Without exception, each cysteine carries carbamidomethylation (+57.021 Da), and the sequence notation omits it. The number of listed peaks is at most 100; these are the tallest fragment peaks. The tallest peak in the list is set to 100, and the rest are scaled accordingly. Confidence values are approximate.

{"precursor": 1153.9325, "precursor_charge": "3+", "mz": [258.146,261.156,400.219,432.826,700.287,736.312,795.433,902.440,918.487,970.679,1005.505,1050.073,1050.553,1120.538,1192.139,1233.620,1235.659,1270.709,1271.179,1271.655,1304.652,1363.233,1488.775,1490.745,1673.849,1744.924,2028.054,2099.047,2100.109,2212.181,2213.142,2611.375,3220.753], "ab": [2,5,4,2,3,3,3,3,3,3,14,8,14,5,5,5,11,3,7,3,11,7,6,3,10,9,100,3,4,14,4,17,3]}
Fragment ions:
918.487 → y7
1005.505 → y8 +S
1120.538 → y9 +D
1233.620 → y10 +L
1304.652 → y11 +A
1488.775 → y13 +AL
1673.849 → y15 +GQ
1744.924 → y16 +A
2028.054 → y19 +PSV
2212.181 → y21 +IA
2611.375 → y26
736.312 → b7
902.440 → b9-18
258.146 → internal SGI
Hits:
1. TTMSDSLLAASGIIAPSVAGQALALDSMKLEQNR: fairly confident
Modifications: none
Calculated mass: 3458.7749 Da
Precursor error: +0.2 ppm
Share of listed intensity explained: 68%
Cleavages seen: 12 of 33
Source protein: Elongation factor 2 (fusA, A0A060HQK7)
Location: 65-98
Precursor neutral mass: 3458.776 Da
Order taken from the database: T1-L7, A9-I13, I14-A15, P16-V18, G20-Q21, A22-L23, M28-R34

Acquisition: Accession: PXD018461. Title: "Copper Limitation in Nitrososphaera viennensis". The sample material stems from Nitrososphaera viennensis EN76. Conditions of this sample: strain: EN76; material: cells; treatment: copper limitation (TETA chelator); time: 13 days; extract: TRIzol protein extract. Digestion was done with trypsin. Which instrument? Q Exactive Plus. Fragment m/z values are singly charged equivalents where a charge could be assigned, and as recorded otherwise.